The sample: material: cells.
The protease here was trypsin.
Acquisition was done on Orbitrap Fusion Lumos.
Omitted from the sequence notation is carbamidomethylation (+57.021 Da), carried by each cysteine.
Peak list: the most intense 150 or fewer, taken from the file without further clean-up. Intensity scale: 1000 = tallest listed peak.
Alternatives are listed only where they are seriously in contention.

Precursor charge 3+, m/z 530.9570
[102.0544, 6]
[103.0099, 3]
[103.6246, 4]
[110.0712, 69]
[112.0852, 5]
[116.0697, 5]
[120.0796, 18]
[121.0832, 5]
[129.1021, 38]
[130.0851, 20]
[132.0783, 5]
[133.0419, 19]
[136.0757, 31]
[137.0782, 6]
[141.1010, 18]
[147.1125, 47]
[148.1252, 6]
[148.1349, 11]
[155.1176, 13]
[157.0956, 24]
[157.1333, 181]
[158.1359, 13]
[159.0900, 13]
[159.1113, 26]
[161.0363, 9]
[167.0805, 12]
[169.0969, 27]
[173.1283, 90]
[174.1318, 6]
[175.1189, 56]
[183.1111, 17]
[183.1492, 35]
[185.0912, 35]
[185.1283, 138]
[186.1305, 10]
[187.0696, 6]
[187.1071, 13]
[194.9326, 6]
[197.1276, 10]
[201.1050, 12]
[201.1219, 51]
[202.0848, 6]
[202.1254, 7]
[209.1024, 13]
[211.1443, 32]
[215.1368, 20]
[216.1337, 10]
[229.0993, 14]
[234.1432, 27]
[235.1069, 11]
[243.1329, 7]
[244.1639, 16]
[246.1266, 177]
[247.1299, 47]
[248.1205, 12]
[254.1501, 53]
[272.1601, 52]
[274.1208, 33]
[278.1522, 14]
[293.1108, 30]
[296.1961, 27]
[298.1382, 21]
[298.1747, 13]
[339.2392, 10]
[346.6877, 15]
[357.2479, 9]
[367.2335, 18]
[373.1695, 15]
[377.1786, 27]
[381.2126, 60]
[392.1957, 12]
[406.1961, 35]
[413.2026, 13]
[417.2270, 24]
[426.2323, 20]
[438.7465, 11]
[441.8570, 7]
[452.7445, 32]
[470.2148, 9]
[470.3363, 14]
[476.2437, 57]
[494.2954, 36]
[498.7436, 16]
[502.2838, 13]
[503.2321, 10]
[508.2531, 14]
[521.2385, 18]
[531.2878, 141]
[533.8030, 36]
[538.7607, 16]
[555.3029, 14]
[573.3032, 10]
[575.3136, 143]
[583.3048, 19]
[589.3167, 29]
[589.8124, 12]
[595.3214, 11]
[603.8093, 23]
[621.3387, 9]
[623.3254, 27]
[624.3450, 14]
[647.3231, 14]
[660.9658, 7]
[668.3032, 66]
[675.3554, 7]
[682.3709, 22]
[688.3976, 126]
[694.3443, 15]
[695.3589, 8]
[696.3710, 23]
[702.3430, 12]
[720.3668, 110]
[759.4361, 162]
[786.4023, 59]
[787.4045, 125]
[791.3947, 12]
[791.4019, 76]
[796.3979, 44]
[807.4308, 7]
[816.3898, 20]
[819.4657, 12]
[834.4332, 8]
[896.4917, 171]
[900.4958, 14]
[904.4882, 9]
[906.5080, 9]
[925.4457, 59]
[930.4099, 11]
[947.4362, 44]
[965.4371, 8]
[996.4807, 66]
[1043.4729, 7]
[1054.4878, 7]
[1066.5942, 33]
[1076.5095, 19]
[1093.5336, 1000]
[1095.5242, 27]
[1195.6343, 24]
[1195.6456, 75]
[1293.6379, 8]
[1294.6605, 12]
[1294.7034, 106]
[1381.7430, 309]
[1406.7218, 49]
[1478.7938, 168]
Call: LALSIPAEKFENMK (almost certain)
Calculated monoisotopic mass: 1589.8487 Da
Error: +0.3 ppm
Share of listed intensity explained: 36%
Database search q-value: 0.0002
Residues the ladder does not order: L1-A2
Fragment matches: 147.1125 is y1, 278.1522 is y2, 392.1957 is y3, 521.2385 is y4, 668.3032 is y5, 796.3979 is y6, 925.4457 is y7, 996.4807 is y8, 498.7436 is y8^2, 1093.5336 is y9, 603.8093 is y10^2, 1293.6379 is y11, 647.3231 is y11^2, 1406.7218 is y12, 185.1283 is b2, 129.1021 is y1-18, 130.0851 is y1-17, 503.2321 is y4-18, 1076.5095 is y9-17, 538.7607 is y9-17^2, 695.3589 is y12-17^2, 367.2335 is b4-18, 157.1333 is a2, 254.1501 is int ALS-18, 272.1601 is int ALS, 298.1382 is int PAE, 298.1747 is int SIP, 426.2323 is int PAEK, 573.3032 is int PAEKF, 702.3430 is int PAEKFE, 102.0544 is immonium E, 120.0796 is immonium F, 121.0832 is immonium F M+1, 158.1359 is a2 M+1, 186.1305 is b2 M+1